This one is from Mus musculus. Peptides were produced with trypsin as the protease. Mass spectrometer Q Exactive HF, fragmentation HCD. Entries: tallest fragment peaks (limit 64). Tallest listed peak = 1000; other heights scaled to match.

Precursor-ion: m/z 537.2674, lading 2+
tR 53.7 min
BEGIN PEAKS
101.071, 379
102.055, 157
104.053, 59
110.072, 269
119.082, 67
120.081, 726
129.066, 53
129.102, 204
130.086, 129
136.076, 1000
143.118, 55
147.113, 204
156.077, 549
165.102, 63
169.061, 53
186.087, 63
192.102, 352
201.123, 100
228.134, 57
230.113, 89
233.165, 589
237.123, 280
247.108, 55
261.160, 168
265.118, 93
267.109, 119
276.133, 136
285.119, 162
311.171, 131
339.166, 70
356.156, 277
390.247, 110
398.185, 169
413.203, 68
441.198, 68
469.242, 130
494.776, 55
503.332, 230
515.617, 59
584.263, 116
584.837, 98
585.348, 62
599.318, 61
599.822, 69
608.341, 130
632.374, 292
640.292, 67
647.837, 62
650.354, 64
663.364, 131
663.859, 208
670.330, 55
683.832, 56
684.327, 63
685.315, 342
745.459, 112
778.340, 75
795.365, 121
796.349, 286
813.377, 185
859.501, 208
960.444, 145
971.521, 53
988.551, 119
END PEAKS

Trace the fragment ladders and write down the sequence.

The precursor at m/z 537.2674, charge 2+, has a neutral mass of 1072.520 Da.

y series, C-terminal residue first, counted from water plus a proton (19.018):
y1 156.077: +137.059 = H
y2 285.119: +129.042 = E
y3 356.156: +71.037 = A
y4 469.242: +113.086 = L/I
y5 584.263: +115.021 = D
y6 685.315: +101.052 = T
y7 813.377: +128.062 = Q
y8 960.444: +147.067 = F
How far from the last y ion to MH+? 113.08 = L/I

The peptide assignment is IFQTDIAEH, for which the calculated mass is 1072.519 Da. Telling L from I takes more than these masses.

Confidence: almost certain, 99%
Annotation: Q immonium 101.071, E immonium 102.055, H immonium 110.072, F immonium 120.081, y1+ 156.077, QT internal 230.113, a2+ 233.165, b2+ 261.160, y2-H2O+ 267.109, FQ internal 276.133, y2+ 285.119, y3+ 356.156, y7-H2O++ 398.185, y4+ 469.242, y5+ 584.263, y6+ 685.315, y7-H2O+ 795.365, y7-NH3+ 796.349, y7+ 813.377, y8+ 960.444